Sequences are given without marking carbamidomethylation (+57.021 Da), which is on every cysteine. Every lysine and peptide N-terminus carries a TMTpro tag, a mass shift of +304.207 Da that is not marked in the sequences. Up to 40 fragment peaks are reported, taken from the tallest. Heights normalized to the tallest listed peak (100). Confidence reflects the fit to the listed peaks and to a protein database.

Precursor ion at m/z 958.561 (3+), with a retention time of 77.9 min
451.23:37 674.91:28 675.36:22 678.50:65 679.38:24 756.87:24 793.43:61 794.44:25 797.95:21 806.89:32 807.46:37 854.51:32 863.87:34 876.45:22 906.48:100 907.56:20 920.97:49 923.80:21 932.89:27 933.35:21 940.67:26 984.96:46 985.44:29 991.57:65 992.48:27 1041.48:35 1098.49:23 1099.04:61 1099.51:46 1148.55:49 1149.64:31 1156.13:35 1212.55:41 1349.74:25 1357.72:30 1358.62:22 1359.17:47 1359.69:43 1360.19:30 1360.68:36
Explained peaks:
451.23 → y1 +K
678.50 → y4 +GGL
793.43 → y5 +D
906.48 → y6 +L
1148.55 → y8 +NQ
674.91 → b7^2
756.87 → b8^2 +Y
807.46 → b9^2 +T
863.87 → b10^2 +L
920.97 → b11^2 +N
984.96 → b12^2 +Q
1041.48 → b13^2 +L
1099.04 → b14^2 +D
1156.13 → b16^2 +GG
1212.55 → b17^2 +L
797.95 → b9-H2O^2
854.51 → b10-H2O^2
679.38 → y4 13C
794.44 → y5 13C
907.56 → y6 13C
1149.64 → y8 13C
Call: KAGQQVQYTLNQLDGGLK (prob. 0.50) or KAGQQVQYTLNQIDGGLK (prob. 0.50)
Observed mass: 2872.661 Da

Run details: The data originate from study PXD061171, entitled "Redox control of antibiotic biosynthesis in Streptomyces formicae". This sample is of Streptomyces formicae origin. Recorded for this sample: material: whole-cell biomass; medium: SFM agar; time: 5 days growth. Proteins were proteolysed with trypsin. Instrument: Orbitrap Eclipse (fragmentation by CID). Fragments were measured at unit resolution, so match them within 0.5 m/z.